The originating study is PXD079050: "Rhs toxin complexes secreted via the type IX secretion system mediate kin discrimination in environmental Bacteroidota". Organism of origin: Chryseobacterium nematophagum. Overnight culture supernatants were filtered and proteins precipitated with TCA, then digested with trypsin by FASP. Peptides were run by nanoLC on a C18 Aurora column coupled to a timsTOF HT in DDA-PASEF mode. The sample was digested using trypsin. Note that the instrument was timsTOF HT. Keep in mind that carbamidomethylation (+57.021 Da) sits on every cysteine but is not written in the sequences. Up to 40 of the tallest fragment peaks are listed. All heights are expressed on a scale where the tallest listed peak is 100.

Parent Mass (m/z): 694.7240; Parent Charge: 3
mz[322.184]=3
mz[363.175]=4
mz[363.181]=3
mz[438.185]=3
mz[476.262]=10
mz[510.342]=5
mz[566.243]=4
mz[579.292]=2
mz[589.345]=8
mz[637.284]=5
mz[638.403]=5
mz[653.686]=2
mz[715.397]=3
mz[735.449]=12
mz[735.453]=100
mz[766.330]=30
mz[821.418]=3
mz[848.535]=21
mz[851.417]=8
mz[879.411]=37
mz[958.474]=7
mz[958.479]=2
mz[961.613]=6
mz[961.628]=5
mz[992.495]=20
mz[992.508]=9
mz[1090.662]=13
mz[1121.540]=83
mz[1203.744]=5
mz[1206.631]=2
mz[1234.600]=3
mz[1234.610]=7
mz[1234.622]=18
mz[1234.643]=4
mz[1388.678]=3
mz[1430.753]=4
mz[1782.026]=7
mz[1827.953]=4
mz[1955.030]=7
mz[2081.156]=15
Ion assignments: 510.34: y4 | 638.40: y5 +Q | 735.45: y6 +P | 848.54: y7 +I | 961.61: y8 +I | 1090.66: y9 +E | 1203.74: y10 +L | 1782.03: y15 | 438.19: b3 +YHH | 566.24: b4 +Q | 637.28: b5 +A | 766.33: b6 +E | 879.41: b7 +I | 992.50: b8 +L | 1121.54: b9 +E | 1234.62: b10 +I | 851.42: a7 | 1206.63: a10 | 363.18: internal PQH | 476.26: internal IPQH | 589.35: internal PQHIL
Possible identities:
* YHHQAEILEIIPQHILK - more likely than not
* YHHQAEIIEIIPQHILK - less likely
Mass alone cannot separate the I and L versions.
Precursor neutral mass: 2081.150 Da